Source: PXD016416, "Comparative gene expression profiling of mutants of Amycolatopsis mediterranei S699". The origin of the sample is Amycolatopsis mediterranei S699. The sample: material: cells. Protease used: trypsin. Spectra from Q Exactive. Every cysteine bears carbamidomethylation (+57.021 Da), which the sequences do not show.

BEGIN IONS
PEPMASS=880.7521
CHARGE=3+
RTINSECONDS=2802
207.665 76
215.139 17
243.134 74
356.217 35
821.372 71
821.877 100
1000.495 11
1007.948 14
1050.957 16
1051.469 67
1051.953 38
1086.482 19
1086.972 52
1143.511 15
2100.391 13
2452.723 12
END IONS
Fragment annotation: 821.372 = y14(2+), 1050.957 = y18(2+), 1086.482 = y19(2+) +A, 243.134 = b2 +LE, 356.217 = b3 +I, 215.139 = a2, 821.877 = y14(2+) M+1
Candidate peptides:
- LEILASEQDPAVSEAFSEDDYRR [weak]
Neutral mass: 2639.234 Da